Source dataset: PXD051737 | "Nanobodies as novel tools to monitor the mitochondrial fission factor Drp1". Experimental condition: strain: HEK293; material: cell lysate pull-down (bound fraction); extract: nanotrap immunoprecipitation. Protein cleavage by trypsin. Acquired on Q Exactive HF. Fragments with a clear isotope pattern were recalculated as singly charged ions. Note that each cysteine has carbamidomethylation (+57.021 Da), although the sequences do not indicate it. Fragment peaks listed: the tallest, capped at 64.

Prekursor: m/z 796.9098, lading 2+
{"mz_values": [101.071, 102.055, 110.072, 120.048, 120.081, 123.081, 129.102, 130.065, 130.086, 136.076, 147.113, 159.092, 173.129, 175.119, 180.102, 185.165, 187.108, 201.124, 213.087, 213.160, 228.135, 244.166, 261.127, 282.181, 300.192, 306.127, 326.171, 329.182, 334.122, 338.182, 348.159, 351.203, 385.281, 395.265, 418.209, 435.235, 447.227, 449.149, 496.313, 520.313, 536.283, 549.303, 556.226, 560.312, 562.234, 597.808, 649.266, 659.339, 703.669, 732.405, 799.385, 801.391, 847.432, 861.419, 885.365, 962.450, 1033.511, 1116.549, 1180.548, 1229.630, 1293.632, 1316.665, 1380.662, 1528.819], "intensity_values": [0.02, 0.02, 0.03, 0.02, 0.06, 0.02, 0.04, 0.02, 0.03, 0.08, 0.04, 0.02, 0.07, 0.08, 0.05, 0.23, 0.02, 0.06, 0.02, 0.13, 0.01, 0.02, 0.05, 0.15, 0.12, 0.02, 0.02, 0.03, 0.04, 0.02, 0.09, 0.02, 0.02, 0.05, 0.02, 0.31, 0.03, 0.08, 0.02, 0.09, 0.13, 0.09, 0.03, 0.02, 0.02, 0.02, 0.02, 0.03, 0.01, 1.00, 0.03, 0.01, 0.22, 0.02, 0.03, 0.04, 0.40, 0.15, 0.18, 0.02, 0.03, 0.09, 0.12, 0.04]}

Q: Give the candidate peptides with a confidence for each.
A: IVSLM[+15.9949]WDPVTPYR
Probability correct: 99%

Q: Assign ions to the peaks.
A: 136.076 [imm(Y)], 159.092 [imm(W)], 173.129 [int SL-CO], 175.119 [y1], 185.165 [a2], 187.108 [int VS], 201.124 [int SL], 213.087 [int DP], 213.160 [b2], 261.127 [int LM[+15.9949]], 282.181 [b3-H2O], 300.192 [b3], 306.127 [int M[+15.9949]W-CO], 334.122 [int M[+15.9949]W], 338.182 [y2], 348.159 [int SLM[+15.9949]], 395.265 [b4-H2O], 418.209 [y3-NH3], 435.235 [y3], 447.227 [int VSLM[+15.9949]], 449.149 [int M[+15.9949]WD], 496.313 [b5-CH4SO], 536.283 [y4], 560.312 [b5], 562.234 [int LM[+15.9949]WD], 732.405 [y6], 847.432 [y7], 861.419 [b7], 1033.511 [y8], 1116.549 [y9-CH4SO], 1180.548 [y9], 1229.630 [y10-CH4SO], 1293.632 [y10], 1316.665 [y11-CH4SO], 1380.662 [y11]

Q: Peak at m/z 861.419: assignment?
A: It is b7 at m/z 861.419: the first 7 residues (IVSLMWD), charge 1+.

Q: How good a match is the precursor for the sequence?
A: We calculate m/z 796.9107, so the error is -1.1 ppm.

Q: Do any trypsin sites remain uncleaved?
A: Missed sites: 0.

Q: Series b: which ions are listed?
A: b2, b3, b5 and b7.